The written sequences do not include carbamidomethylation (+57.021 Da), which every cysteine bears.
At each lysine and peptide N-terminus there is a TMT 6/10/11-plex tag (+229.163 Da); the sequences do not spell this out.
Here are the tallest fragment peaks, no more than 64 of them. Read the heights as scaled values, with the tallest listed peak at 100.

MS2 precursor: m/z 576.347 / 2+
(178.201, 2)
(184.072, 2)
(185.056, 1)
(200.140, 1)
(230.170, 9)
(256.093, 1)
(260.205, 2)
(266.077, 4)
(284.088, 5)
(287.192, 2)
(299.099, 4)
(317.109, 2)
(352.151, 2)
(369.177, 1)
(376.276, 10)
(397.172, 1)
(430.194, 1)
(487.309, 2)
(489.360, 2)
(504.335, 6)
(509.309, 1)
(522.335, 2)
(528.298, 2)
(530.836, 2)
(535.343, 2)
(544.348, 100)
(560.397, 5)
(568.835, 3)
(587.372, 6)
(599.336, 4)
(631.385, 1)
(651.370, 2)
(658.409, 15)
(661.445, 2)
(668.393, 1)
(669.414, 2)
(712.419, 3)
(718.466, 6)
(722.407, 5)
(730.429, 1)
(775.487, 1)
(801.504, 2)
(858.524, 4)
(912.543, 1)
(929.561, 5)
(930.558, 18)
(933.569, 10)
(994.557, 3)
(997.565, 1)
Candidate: GM(ox)GTALK
Certainty: 90%
Mods: oxidation on M2
Molecular formula: C44[13C]8H92N10[15N]2O14S
Monoisotopic mass: 1150.6786 Da
Intensity explained: 54%
Bond coverage: 6 of 6
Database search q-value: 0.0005
Source protein: Prohibitin-2 (Phb2, O35129)
Species: Mus musculus
Order taken from the database: none
Peak annotations:
(178.201, 2) "unassigned"
(184.072, 2) "unassigned"
(185.056, 1) "unassigned"
(200.140, 1) "unassigned"
(230.170, 9) "whole tag"
(256.093, 1) "unassigned"
(260.205, 2) "unassigned"
(266.077, 4) "unassigned"
(284.088, 5) "unassigned"
(287.192, 2) "b_1"
(299.099, 4) "unassigned"
(317.109, 2) "unassigned"
(352.151, 2) "unassigned"
(369.177, 1) "unassigned"
(376.276, 10) "y_1"
(397.172, 1) "unassigned"
(430.194, 1) "unassigned"
(487.309, 2) "unassigned"
(489.360, 2) "y_2"
(504.335, 6) "unassigned"
(509.309, 1) "unassigned"
(522.335, 2) "unassigned"
(528.298, 2) "b_4-64"
(530.836, 2) "unassigned"
(535.343, 2) "unassigned"
(544.348, 100) "precursor-64^2+"
(560.397, 5) "y_3"
(568.835, 3) "unassigned"
(587.372, 6) "unassigned"
(599.336, 4) "b_5-64"
(631.385, 1) "unassigned"
(651.370, 2) "unassigned"
(658.409, 15) "unassigned"
(661.445, 2) "y_4"
(668.393, 1) "unassigned"
(669.414, 2) "unassigned"
(712.419, 3) "b_6-64"
(718.466, 6) "y_5"
(722.407, 5) "unassigned"
(730.429, 1) "unassigned"
(775.487, 1) "unassigned"
(801.504, 2) "y_6-64"
(858.524, 4) "unassigned"
(912.543, 1) "unassigned"
(929.561, 5) "unassigned"
(930.558, 18) "unassigned"
(933.569, 10) "unassigned"
(994.557, 3) "unassigned"
(997.565, 1) "unassigned"

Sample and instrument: Organism(s): Mus musculus. The protein sample was treated with trypsin for digestion. Setup: Orbitrap Fusion Lumos, HCD.